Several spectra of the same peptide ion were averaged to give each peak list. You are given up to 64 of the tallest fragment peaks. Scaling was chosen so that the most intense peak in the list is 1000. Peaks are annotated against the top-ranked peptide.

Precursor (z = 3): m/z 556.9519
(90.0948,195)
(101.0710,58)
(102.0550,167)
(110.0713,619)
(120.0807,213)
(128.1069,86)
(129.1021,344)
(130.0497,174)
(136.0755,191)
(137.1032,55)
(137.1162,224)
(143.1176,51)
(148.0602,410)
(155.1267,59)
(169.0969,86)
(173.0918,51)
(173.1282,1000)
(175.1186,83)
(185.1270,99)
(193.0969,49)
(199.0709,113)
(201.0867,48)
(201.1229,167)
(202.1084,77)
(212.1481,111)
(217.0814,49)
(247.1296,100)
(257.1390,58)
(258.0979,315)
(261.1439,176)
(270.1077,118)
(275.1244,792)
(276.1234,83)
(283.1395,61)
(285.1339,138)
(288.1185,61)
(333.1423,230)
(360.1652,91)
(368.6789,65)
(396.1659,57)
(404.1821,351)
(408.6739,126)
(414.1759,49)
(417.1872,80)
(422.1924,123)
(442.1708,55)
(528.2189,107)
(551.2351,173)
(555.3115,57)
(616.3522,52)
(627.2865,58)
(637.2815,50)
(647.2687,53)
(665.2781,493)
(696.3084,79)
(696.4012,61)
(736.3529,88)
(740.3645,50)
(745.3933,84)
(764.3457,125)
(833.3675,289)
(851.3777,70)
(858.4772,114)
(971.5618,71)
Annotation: y1 +K(+8) (155.1267); y2 +G (212.1481); y7 (740.3645); b2 +SI (201.1229); y1-H2O (137.1162); a2 (173.1282); imm E (102.0550); imm Y (136.0755)
Match: SIDTAAAYK(+8)NEEGVGK(+8)
Confidence: probable
PTMs: a heavy SILAC label on K9 and a heavy SILAC label on K16
Monoisotopic mass: 1667.8337 Da
Explained intensity: 20%
Cleavages seen: 4 of 15
Protein match: Methylglyoxal reductase DkgA (dkgA, Q46857)

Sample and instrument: The sample was sourced from Escherichia coli. Fragmentation by HCD.